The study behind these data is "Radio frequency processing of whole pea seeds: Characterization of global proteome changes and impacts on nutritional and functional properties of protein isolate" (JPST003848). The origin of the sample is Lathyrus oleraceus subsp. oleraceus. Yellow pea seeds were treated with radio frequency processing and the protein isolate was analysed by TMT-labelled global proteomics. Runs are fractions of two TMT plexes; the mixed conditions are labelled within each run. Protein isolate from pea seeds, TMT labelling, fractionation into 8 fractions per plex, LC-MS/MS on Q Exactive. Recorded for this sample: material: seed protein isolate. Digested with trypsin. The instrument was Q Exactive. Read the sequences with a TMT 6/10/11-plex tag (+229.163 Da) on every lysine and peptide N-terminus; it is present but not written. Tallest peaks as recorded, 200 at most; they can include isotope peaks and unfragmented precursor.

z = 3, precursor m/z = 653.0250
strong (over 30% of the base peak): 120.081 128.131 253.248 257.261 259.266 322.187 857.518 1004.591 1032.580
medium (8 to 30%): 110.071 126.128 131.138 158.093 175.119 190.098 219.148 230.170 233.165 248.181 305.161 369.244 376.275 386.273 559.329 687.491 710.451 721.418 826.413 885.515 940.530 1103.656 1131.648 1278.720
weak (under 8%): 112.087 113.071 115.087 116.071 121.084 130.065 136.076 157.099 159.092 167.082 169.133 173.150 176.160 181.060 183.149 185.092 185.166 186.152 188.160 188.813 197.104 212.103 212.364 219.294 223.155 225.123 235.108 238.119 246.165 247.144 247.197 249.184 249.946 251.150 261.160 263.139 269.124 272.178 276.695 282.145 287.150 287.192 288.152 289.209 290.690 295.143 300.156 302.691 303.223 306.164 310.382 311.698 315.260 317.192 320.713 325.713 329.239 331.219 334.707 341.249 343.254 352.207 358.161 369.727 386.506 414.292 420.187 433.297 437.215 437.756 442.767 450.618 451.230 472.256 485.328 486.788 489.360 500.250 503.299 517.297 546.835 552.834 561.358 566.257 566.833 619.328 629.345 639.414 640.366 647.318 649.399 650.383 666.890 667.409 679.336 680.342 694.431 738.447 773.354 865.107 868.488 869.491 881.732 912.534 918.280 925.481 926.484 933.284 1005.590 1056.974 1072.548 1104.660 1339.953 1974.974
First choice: RPPSAFFVFLEDFR (very strong, 99%)
Modifications: only the fixed ones
Precursor mass error: +3.6 ppm
Intensity explained: 65%
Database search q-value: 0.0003
Precursor neutral mass: 1956.053 Da
Peak assignments: Imm-R-NH3 112.087, Imm-F 120.081, Imm-F 13C 121.084, tag reporter 126.128, tag reporter 128.131, tag reporter 131.138, internal PS-CO 157.099, y(1)-NH3 158.093, internal PS-H2O 167.082, y(1) 175.119, internal PS 185.092, internal FV-CO 219.148, cleaved tag 230.170, internal FL-CO 233.165, internal FV 247.144, internal FL 261.160, internal PPS 282.145, b(3)²⁺ 290.690, internal FF 295.143, y(2)-NH3 305.161, y(2)-NH3 13C 306.164, y(2) 322.187, internal LED 358.161, b(5)²⁺ 369.727, b(1) 386.273, y(3)-NH3 420.187, y(3) 437.215, internal PPSAF 500.250, y(4) 566.257, a(4) 639.414, internal PPSAFF 647.318, b(4)-H2O 649.399, b(4)-NH3 650.383, b(4) 667.409, y(5) 679.336, y(5) 13C 680.342, a(5) 710.451, b(5)-NH3 721.418, b(5) 738.447, y(6) 826.413, a(6) 857.518, b(6)-NH3 868.488, b(6)-NH3 13C 869.491, b(6) 885.515, y(7) 925.481, y(7) 13C 926.484, a(7) 1004.591, a(7) 13C 1005.590, b(7) 1032.580, y(8) 1072.548, a(8) 1103.656, a(8) 13C 1104.660, b(8) 1131.648, b(9) 1278.720